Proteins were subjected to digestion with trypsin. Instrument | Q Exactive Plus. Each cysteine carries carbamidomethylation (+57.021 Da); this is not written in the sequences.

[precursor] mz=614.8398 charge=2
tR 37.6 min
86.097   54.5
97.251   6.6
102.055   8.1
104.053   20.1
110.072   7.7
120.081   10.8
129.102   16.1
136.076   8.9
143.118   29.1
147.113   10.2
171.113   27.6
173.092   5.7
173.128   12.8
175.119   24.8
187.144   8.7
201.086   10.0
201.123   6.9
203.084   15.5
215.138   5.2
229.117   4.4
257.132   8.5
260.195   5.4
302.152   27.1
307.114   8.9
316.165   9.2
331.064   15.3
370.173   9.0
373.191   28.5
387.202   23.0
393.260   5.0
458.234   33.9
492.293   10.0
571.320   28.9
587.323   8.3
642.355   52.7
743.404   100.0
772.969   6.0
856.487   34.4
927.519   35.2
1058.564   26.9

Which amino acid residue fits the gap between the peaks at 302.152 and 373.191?
The peaks are 71.039 apart, matching alanine (A) with residue mass 71.037.

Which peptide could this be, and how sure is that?
1) AVMALTALAPDR (0.99)

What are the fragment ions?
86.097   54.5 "imm(L/I)"
97.251   6.6 "none"
102.055   8.1 "none"
104.053   20.1 "imm(M)"
110.072   7.7 "none"
120.081   10.8 "none"
129.102   16.1 "none"
136.076   8.9 "none"
143.118   29.1 "a2"
147.113   10.2 "none"
171.113   27.6 "b2"
173.092   5.7 "int TA"
173.128   12.8 "none"
175.119   24.8 "y1"
187.144   8.7 "int LT-CO"
201.086   10.0 "none"
201.123   6.9 "none"
203.084   15.5 "int MA"
215.138   5.2 "int LT"
229.117   4.4 "none"
257.132   8.5 "none"
260.195   5.4 "none"
302.152   27.1 "b3"
307.114   8.9 "none"
316.165   9.2 "none"
331.064   15.3 "none"
370.173   9.0 "y3-NH3"
373.191   28.5 "b4"
387.202   23.0 "y3"
393.260   5.0 "none"
458.234   33.9 "y4"
492.293   10.0 "none"
571.320   28.9 "y5"
587.323   8.3 "b6"
642.355   52.7 "y6"
743.404   100.0 "y7"
772.969   6.0 "none"
856.487   34.4 "y8"
927.519   35.2 "y9"
1058.564   26.9 "y10"

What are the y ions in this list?
y1, y3, y4, y5, y6, y7, y8, y9 and y10.

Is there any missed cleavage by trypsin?
No.